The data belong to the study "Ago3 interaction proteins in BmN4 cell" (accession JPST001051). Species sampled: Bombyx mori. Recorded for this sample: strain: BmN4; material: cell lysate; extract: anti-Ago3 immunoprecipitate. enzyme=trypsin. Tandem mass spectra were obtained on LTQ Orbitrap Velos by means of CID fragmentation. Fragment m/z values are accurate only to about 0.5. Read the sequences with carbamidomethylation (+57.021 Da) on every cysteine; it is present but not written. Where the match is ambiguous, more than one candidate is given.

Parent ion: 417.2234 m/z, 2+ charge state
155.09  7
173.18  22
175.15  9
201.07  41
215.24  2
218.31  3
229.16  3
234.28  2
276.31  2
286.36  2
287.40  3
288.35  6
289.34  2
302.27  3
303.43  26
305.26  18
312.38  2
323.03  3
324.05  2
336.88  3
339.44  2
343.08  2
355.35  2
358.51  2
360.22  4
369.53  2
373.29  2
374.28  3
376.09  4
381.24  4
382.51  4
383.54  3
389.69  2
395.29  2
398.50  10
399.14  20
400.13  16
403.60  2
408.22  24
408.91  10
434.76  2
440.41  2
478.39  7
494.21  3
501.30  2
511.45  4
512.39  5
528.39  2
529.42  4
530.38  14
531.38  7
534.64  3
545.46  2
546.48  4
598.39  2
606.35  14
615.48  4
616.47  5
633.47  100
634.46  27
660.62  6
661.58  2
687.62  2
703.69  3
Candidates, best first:
1. AESQISAK (confidence 99%)
PTMs: none | Molecular formula: C34H60N10O14 | Precursor mass error: +3.8 ppm | Explained intensity: 50% | Backbone bonds with an ion: 4 of 7 | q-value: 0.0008 | Precursor neutral mass: 832.432 Da
Fragment matches: 173.18: a2; 201.07: b2; 218.31: y2; 305.26: y3; 408.22: p-H2O 2+; 511.45: b5-H2O; 512.39: b5-NH3; 546.48: y5; 598.39: b6-H2O; 615.48: y6-H2O; 633.47: y6; 634.46: y6 isotope